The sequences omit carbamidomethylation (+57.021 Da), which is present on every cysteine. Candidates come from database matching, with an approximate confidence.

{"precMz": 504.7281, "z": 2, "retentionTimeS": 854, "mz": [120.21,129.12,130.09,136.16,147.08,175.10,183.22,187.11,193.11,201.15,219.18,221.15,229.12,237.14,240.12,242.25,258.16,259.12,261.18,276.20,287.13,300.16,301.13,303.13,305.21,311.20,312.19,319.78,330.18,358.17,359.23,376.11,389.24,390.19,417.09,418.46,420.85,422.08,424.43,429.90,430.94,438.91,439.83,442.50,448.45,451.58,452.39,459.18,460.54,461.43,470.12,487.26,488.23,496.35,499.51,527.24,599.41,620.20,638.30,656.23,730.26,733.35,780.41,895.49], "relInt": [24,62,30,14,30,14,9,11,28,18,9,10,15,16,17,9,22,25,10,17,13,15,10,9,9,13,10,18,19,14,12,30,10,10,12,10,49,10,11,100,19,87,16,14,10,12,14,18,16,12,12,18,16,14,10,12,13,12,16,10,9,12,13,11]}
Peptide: EQAMCLEK
Match confidence: 0.98
Competing matches: none
Chemical formula: C40H69N11O15S2; Precursor error: +0.0 ppm; Share of listed intensity explained: 21%; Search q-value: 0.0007; Protein: Pituitary adenylate cyclase-activating polypeptide type I receptor (ADCYAP1R1, P41586); Residues: 30-37; Taxon: Homo sapiens; Observed mass: 1007.442 Da; Order not shown by the fragments: E1-Q2, A3-C5
Peaks accounted for:
129.12  y1-H2O
147.08  y1
240.12  b2-H2O
258.16  b2
259.12  y2-NH3
276.20  y2
311.20  b3-H2O
376.11  y6++
389.24  y3
620.20  b5
733.35  b6

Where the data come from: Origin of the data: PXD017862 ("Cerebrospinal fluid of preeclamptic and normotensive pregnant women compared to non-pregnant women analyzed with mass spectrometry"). The sample was sourced from Homo sapiens. Experimental condition: material: cerebrospinal fluid; clinical group: preeclampsia. The peptides come from proteins digested with trypsin. Instrument for these spectra: Orbitrap Fusion Lumos. Fragment tolerance: 0.5 m/z.